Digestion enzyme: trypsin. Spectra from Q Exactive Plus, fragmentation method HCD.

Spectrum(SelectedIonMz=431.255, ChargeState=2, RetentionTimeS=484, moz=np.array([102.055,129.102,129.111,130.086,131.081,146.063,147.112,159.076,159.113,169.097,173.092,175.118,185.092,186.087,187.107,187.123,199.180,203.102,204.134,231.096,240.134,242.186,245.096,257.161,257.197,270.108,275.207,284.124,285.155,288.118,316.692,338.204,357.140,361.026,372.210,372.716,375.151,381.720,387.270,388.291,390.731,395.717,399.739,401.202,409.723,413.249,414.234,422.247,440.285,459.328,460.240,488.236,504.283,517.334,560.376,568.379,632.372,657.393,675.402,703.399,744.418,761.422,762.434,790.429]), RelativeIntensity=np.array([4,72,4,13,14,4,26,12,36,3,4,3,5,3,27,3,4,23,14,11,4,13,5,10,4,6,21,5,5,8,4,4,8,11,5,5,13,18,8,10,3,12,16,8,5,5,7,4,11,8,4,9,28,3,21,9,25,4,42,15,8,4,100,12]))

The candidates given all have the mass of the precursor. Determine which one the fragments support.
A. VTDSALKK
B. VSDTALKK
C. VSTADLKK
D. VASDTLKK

It is B, VSDTALKK. The b and y ions that match come to 6 for A, 10 for B, 8 for C and 5 for D.

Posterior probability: 0.99
Matched peaks: 762.434 y7, 129.102 y1-H2O, 675.402 y6, 159.113 a2, 187.107 b2, 147.112 y1, 560.376 y5, 275.207 y2, 381.720 y7++, 130.086 y1-NH3, 375.151 internal SDTA, 242.186 internal LK, 388.291 y3, 744.418 y7-H2O, 459.328 y4, 288.118 internal DTA, 401.202 internal DTAL, 270.108 internal DTA-H2O, 284.124 b3-H2O, 372.716 y7-H2O++, 338.204 y6++, 422.247 prec-H2O++, 173.092 internal TA, 257.197 y2-H2O, 657.393 y6-H2O, 169.097 b2-H2O